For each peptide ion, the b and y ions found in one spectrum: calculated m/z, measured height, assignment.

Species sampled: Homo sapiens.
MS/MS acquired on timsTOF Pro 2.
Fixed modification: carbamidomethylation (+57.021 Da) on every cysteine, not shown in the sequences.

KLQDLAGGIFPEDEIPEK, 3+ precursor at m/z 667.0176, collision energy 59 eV
242.1863 18 b2
243.1396 45 b4 2+
276.1554 27 y2
335.2001 20 b6 2+
370.2449 37 b3
373.2082 58 y3
392.2216 29 b8 2+
478.7322 47 y8 2+
485.2718 26 b4
486.2922 21 y4
598.3559 32 b5
615.3348 12 y5
669.3930 27 b6
726.4145 38 b7
730.3618 42 y6
757.3803 18 b14 2+
783.4359 100 b8
859.4044 61 y7
879.4332 20 y16 2+
896.5200 33 b9
956.4571 25 y8
1043.5884 17 b10
1103.5255 9 y9
1216.6096 4 y10

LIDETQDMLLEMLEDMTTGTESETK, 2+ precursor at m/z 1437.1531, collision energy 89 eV
248.1605 69 y2
342.2024 53 b3
464.2351 100 y4
471.2449 46 b4
593.2777 98 y5
694.3254 51 y6
700.3512 69 b6
751.3469 27 y7
815.3781 26 b7
852.3945 58 y8
946.4186 12 b8
953.4422 69 y9
1084.4827 41 y10
1172.5868 72 b10
1199.5096 44 y11
1301.6294 48 b11
1328.5522 37 y12
1432.6698 11 b12
1441.6362 35 y13
1572.6768 62 y14
1674.7965 44 b14
1701.7194 11 y15
1814.8035 30 y16
1927.8875 11 y17

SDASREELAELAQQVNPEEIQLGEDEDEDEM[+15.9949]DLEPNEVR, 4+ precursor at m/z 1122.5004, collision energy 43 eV
175.1190 77 y1
274.1874 22 y2
403.2299 59 y3
480.2251 84 b9 2+
614.3256 97 y5
814.3997 73 b15 2+
856.4523 65 y7
959.4429 31 b9
1088.4855 100 b10
1118.5146 31 y9
1201.5696 11 b11
1272.6067 21 b12
1400.6652 10 b13
1528.7238 79 b14
1627.7922 50 b15
1741.8351 32 b16